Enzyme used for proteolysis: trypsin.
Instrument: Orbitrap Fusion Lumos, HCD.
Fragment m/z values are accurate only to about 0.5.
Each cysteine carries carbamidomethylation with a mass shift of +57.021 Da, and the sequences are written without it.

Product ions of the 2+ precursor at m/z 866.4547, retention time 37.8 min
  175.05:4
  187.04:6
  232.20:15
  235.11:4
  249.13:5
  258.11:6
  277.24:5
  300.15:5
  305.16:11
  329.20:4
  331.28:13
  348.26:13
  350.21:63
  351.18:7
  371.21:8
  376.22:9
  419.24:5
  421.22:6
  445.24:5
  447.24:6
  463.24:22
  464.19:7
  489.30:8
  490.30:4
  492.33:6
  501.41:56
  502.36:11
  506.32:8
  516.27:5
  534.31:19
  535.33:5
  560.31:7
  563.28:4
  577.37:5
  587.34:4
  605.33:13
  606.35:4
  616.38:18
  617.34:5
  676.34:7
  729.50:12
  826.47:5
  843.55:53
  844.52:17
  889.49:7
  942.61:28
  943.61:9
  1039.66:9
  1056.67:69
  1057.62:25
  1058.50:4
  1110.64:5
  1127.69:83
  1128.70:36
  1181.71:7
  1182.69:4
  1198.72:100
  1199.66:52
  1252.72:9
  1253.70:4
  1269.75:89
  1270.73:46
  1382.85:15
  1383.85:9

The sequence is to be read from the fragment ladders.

The neutral mass is 1730.895 Da for the 2+ precursor at m/z 866.4547.

The y-ion series, read from the C-terminus, with a start of 19.018 (water plus a proton):
y1 175.05: +156.03 = R
y2 232.20: +57.15 = G
y3 331.28: +99.08 = V
y5 501.41: +170.13 = maybe A + V, or G + L/I; order not shown
y6 616.38: +114.97 = D
y7 729.50: +113.12 = L/I
y8 843.55: +114.05 = N
y9 942.61: +99.06 = V
y10 1056.67: +114.06 = N
y11 1127.69: +71.02 = A
y12 1198.72: +71.03 = A
y13 1269.75: +71.03 = A
y14 1382.85: +113.10 = L/I
From the last y ion up to MH+: 349.05 = maybe W + Y; order not shown

In the b series, reading runs from the N-terminus and begins at a proton (1.007):
b 187.04: +186.03 = maybe W, or A + D, or E + G, or S + V; order not shown
b 350.21: +163.17 = Y
b 463.24: +113.03 = L/I
b 534.31: +71.07 = A
b 605.33: +71.02 = A
b 676.34: +71.01 = A
b 889.49: +213.15 = maybe G + R, or N + V; order not shown

That gives {186.03}YLAAANVNLD{170.13}VGR; these steps do not settle the rest. L = Leu or Ile.

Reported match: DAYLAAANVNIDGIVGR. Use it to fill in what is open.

DA weighs 186.064, for the gap of 186.03.
GI weighs 170.106, for the gap of 170.13.
The peptide's calculated mass is 1730.895 Da.

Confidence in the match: firm, 99%
What each peak is: 175.05 -> y1, 232.20 -> y2, 331.28 -> y3, 501.41 -> y5, 616.38 -> y6, 729.50 -> y7, 843.55 -> y8, 942.61 -> y9, 1056.67 -> y10, 1127.69 -> y11, 1198.72 -> y12, 1269.75 -> y13, 1382.85 -> y14, 187.04 -> b2, 350.21 -> b3, 463.24 -> b4, 534.31 -> b5, 605.33 -> b6, 676.34 -> b7, 889.49 -> b9, 826.47 -> y8-NH3, 1039.66 -> y10-NH3, 1110.64 -> y11-NH3, 1181.71 -> y12-NH3, 1252.72 -> y13-NH3, 445.24 -> b4-H2O, 516.27 -> b5-H2O, 587.34 -> b6-H2O, 506.32 -> a5, 577.37 -> a6, 351.18 -> b3 M+1, 464.19 -> b4 M+1, 502.36 -> y5 M+1, 535.33 -> b5 M+1, 606.35 -> b6 M+1, 617.34 -> y6 M+1, 844.52 -> y8 M+1, 943.61 -> y9 M+1, 1057.62 -> y10 M+1, 1128.70 -> y11 M+1, 1182.69 -> y12-NH3 M+1, 1199.66 -> y12 M+1, 1253.70 -> y13-NH3 M+1, 1270.73 -> y13 M+1, 1383.85 -> y14 M+1